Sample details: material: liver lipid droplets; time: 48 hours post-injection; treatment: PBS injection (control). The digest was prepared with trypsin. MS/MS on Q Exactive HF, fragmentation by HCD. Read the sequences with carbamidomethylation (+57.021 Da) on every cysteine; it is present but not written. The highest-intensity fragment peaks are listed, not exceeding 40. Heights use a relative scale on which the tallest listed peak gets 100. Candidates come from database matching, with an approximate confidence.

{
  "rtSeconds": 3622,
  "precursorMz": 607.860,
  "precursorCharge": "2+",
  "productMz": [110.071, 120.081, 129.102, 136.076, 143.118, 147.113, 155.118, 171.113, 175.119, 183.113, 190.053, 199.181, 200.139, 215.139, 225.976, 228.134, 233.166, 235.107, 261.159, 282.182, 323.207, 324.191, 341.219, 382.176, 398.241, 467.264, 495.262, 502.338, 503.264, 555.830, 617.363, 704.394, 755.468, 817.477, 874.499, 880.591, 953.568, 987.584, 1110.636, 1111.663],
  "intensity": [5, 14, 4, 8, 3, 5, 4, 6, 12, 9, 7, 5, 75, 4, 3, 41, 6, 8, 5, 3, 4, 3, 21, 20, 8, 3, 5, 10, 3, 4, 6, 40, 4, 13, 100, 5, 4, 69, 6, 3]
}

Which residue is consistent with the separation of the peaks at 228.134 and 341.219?
The spacing of 113.085 matches leucine or isoleucine (L/I), whose residue mass is 113.084.

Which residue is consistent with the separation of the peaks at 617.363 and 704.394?
Gap of 87.031 observed, consistent with residue mass 87.032 for serine (S).

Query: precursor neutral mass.
It comes to 1213.705 Da, via (m/z − 1.00728) × 2.

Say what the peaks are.
175.119 is y1 +R | 502.338 is y4 +TLI | 617.363 is y5 +D | 704.394 is y6 +S | 817.477 is y7 +I | 874.499 is y8 +G | 987.584 is y9 +L | 228.134 is b2 +NL | 341.219 is b3 +L | 398.241 is b4 +G | 323.207 is b3-H2O | 324.191 is b3-NH3 | 200.139 is a2 | 143.118 is internal-LG-CO | 171.113 is internal-LG | 215.139 is internal-TL

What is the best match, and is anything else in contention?
NLLGISDTLIR
Assignment confidence: 99%

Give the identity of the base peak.
Assignment for m/z 874.499: y8, i.e. the last 8 residues (GISDTLIR), charge 1+.

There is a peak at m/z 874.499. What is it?
It is y8 at m/z 874.499: the last 8 residues (GISDTLIR), charge 1+.

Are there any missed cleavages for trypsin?
The peptide contains none.